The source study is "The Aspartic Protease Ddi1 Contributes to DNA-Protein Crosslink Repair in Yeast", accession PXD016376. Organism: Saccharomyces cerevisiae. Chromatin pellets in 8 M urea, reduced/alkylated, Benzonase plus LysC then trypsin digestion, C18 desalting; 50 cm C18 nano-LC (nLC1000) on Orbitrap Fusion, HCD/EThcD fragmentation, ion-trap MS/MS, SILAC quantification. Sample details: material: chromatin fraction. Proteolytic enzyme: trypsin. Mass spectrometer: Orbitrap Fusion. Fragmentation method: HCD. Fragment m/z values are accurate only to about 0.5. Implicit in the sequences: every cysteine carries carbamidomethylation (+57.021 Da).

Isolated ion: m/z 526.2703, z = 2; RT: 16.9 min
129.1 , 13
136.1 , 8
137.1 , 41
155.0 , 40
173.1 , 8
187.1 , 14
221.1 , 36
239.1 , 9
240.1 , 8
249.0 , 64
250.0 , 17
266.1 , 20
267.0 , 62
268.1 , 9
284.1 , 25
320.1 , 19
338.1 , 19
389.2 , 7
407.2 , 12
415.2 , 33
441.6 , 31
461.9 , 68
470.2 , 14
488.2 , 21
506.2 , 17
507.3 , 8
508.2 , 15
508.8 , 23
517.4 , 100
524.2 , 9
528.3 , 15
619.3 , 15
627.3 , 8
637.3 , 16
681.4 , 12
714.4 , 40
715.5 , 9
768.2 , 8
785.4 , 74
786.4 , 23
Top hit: EHASVIMEK(+8.01) (0.99)
Modified residues: a heavy SILAC label on K9
Calculated mass: 1050.5259 Da
Precursor error: +0.1 ppm
Bond coverage: 8 of 8
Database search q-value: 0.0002
Protein: eIF-2-alpha kinase activator GCN1 (GCN1, P33892)
Residues: 669-677
Protein's organism: Saccharomyces cerevisiae
Neutral mass: 1050.526 Da
Stretches of unproven order: none
What each peak is: y1 +K(+8.01) at 155.0, y2 +E at 284.1, y3 +M at 415.2, y4 +I at 528.3, y5 +V at 627.3, y6 +S at 714.4, y7 +A at 785.4, y8++ +H at 461.9, b2 +EH at 267.0, b3 +A at 338.1, b5 +SV at 524.2, b6 +I at 637.3, y1-H2O at 137.1, y2-H2O at 266.1, b2-H2O at 249.0, b3-H2O at 320.1, b4-H2O at 407.2, b5-H2O at 506.2, b6-H2O at 619.3, a2 at 239.1, p-H2O++ at 517.4, b5-H2O iso1 at 507.3, y6 iso1 at 715.5, y7 iso1 at 786.4